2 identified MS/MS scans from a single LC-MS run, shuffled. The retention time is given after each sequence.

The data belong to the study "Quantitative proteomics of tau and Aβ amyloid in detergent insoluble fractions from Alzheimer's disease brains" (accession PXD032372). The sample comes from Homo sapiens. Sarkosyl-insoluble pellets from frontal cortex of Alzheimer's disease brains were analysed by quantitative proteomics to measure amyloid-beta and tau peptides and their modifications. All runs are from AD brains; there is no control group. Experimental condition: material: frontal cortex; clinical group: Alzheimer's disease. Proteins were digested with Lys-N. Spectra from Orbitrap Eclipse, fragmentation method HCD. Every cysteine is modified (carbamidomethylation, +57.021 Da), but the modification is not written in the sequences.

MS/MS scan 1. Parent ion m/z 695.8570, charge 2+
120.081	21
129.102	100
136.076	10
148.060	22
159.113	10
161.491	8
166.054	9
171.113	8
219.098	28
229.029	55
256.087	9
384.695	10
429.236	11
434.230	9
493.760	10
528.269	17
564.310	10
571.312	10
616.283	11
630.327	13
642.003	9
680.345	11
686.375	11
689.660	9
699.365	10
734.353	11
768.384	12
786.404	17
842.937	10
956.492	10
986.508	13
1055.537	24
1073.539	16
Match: KEN[+0.9840]VVQSVTSVAE
Confidence: fairly confident
Peak labels:
y1	148.060
y2	219.098
b5	571.312
b6	699.365
b7	786.404
b9	986.508
b9^2	493.760
b10	1073.539
b7-H2O	768.384
b7-H2O^2	384.695
b8-H2O^2	434.230
b10-H2O	1055.537
b10-H2O^2	528.269
RT (min): 57.2

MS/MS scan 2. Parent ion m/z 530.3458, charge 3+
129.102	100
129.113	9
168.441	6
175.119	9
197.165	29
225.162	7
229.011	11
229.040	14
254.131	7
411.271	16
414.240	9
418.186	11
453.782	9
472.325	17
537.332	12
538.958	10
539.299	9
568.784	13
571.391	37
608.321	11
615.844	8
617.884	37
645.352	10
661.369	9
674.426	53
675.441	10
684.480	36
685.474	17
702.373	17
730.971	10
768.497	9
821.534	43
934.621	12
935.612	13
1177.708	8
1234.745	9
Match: KILGGSVLHLVLALR
Confidence: confident
Peak labels:
y1	175.119
y4	472.325
y5	571.391
y6	684.480
y7	821.534
y7^2	411.271
y8	934.621
y12^2	617.884
y13^2	674.426
y14^2	730.971
b8	768.497
b2-NH3	225.162
immonium R	129.113
RT (min): 90.8